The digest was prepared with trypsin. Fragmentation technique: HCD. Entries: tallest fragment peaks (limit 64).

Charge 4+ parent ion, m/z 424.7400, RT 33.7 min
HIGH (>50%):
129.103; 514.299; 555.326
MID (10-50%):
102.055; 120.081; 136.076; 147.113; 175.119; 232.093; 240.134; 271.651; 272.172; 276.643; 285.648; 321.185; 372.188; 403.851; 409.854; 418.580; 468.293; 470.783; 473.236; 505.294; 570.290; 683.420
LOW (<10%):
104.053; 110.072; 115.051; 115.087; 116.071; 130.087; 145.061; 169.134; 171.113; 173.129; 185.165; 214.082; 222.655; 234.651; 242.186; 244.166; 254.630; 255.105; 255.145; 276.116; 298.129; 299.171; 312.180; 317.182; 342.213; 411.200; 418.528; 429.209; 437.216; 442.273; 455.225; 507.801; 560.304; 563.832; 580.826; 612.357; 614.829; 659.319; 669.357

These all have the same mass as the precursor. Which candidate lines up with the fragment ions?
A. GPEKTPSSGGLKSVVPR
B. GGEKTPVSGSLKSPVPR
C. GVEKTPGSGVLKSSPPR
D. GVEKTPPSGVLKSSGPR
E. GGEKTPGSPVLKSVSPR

The answer is B, GGEKTPVSGSLKSPVPR. Matched b and y ions by option: 2 for A, 19 for B, 6 for C, 2 for D and 9 for E.

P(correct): 0.99
Marked peaks: 102.055 Imm-E | 115.051 b2 | 145.061 internal SG | 175.119 y1 | 214.082 internal SGS-H2O | 232.093 internal SGS | 234.651 y4(2+) | 242.186 internal LK | 255.145 y2-NH3 | 272.172 y2 | 276.643 b6-H2O(2+) | 285.648 b6(2+) | 342.213 y6(2+) | 372.188 b4 | 442.273 y8(2+) | 455.225 b5-H2O | 468.293 y4 | 470.783 y9(2+) | 473.236 b5 | 505.294 y10-H2O(2+) | 514.299 y10(2+) | 555.326 y5 | 563.832 y11(2+) | 570.290 b6 | 612.357 y12(2+) | 614.829 b13(2+) | 669.357 b7 | 683.420 y6